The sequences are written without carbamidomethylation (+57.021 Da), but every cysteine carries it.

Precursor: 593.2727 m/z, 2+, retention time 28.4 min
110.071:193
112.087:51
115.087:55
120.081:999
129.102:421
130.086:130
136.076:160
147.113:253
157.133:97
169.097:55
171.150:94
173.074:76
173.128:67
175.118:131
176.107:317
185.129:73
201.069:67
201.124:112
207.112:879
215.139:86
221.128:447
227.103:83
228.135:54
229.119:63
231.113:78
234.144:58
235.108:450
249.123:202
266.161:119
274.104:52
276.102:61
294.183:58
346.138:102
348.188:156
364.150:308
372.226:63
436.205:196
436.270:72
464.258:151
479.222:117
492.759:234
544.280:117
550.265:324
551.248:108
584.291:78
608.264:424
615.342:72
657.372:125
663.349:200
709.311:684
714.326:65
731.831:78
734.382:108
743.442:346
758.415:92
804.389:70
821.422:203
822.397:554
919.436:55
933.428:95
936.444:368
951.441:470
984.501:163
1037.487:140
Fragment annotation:
112.087	R-NH3 immonium
120.081	F immonium
175.118	y1
207.112	a2
215.139	internal LT
235.108	b2
274.104	internal TGD
346.138	b3-H2O
364.150	b3
551.248	y5
608.264	y6
709.311	y7
804.389	y8-H2O
822.397	y8
933.428	y9-H2O
951.441	y9
Interpretation: SFELTGDSSSR
Reliability: 0.99
Precursor mass error: -0.1 ppm
Intensity explained: 44%
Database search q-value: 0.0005
Source protein: Coiled-coil domain-containing protein 92 (Ccdc92, Q8VDN4)
Species: Mus musculus
Probable second peptide in the scan: FTDSAIAMNSK, charge 2, m/z 592.78; its peaks: y1 147.113, y2 234.144, b2 249.123, y3 348.188, y5 550.265, y6 663.349, y7 734.382, y8 821.422, y9 936.444, y10 1037.487

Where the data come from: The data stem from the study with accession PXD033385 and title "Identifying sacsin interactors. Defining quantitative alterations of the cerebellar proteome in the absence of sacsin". The study's record names Homo sapiens and Mus musculus. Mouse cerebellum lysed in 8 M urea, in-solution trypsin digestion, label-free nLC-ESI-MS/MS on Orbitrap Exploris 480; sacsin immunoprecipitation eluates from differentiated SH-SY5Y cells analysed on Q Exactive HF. Experimental condition: strain: C57BL/6; material: cerebellum; genotype: Sacs knockout; extract: whole tissue lysate (8 M urea); method: Orbitrap Exploris 480. The proteins had been digested by trypsin. Fragmentation was carried out by HCD.